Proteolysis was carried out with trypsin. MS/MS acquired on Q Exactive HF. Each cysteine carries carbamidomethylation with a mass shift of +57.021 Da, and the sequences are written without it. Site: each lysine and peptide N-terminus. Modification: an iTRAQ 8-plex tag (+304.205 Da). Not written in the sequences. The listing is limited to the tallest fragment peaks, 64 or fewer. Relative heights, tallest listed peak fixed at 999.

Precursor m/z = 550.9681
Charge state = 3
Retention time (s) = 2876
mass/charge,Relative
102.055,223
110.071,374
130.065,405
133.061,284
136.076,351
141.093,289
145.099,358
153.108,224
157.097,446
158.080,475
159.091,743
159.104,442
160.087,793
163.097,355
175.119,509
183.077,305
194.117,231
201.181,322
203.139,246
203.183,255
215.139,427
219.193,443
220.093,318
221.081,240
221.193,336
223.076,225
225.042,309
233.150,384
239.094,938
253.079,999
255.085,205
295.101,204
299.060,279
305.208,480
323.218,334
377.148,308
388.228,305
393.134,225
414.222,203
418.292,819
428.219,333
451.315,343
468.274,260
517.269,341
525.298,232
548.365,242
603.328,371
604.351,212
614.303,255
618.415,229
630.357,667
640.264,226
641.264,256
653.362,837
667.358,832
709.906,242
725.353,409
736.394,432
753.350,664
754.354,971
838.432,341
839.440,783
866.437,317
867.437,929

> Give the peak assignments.
175.12 y1 +R, 388.23 y4 +VGG, 517.27 y5 +E, 630.36 y6 +L, 468.27 b1 +Y, 525.30 b2 +G, 736.39 b4 +PN, 604.35 b3-H2O, 102.06 immonium E, 136.08 immonium Y, 159.09 immonium W

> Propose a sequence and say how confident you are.
YGPNWVLEVGGR
Estimated confidence: 99%

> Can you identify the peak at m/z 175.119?
m/z: 175.119 | Ion: y1 | Description: the last residue (R), charge 1+

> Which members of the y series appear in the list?
y1, y4, y5 and y6.

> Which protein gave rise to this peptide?
Vitellogenin domain-containing protein (C7M84_007465, A0A423TC99), residues 1177 to 1188.

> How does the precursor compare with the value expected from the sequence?
theoretical_mz=550.9684; error=-0.5 ppm.